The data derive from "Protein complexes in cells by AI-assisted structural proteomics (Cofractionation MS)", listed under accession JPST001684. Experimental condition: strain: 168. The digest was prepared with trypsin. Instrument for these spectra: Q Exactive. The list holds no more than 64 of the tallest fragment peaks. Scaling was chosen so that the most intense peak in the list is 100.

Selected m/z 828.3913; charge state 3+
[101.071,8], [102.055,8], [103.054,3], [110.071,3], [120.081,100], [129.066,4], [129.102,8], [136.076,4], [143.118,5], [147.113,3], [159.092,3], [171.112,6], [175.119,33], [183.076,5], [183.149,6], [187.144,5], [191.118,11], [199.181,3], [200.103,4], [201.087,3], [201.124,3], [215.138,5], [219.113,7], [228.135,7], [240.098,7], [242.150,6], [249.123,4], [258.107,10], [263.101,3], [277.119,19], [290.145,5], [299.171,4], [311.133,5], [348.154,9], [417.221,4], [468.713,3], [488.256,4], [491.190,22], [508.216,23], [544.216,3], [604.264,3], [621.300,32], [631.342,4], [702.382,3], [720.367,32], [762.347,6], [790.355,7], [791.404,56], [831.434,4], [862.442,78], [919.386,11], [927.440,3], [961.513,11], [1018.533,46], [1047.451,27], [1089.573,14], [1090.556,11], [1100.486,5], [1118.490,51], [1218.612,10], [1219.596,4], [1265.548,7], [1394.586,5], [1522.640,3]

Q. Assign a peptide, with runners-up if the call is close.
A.
#1 FDGHSFVEQAFEAGVAAVLW(diox)DR (confidence 90%)

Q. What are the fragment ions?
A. y1 at 175.12, y2 at 290.15, y3 at 508.22, y4 at 621.30, y5 at 720.37, y6 at 791.40, y7 at 862.44, y8 at 961.51, y9 at 1018.53, y10 at 1089.57, y11 at 1218.61, b2 at 263.10, b5 at 544.22, b7 at 790.36, b8 at 919.39, b9 at 1047.45, b10 at 1118.49, b11 at 1265.55, b12 at 1394.59, b14 at 1522.64, y3-17 at 491.19, y4-17 at 604.26, b10-18 at 1100.49, int(AG) at 129.07, int(VA-28) at 143.12, int(VA) at 171.11, int(EA-18) at 183.08, int(AF-28) at 191.12, int(QA) at 200.10, int(EA) at 201.09, int(AF) at 219.11, int(AGV) at 228.14, int(EQ-18) at 240.10, int(VAA) at 242.15, int(FE-28) at 249.12, int(EQ) at 258.11, int(FE) at 277.12, int(AGVA) at 299.17, int(AFE) at 348.15, Q immonium at 101.07, E immonium at 102.06, H immonium at 110.07, F immonium at 120.08, W immonium at 159.09

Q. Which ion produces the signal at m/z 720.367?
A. The m/z 720.367 peak is y5, meaning the last 5 residues (VLWDR), charge 1+.

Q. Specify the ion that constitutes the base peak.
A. mz=120.081; ion=F immonium; description=the immonium ion of phenylalanine

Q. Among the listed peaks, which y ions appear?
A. y1, y2, y3, y4, y5, y6, y7, y8, y9, y10 and y11.

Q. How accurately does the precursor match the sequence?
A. Calc. m/z 828.3924, error -1.3 ppm.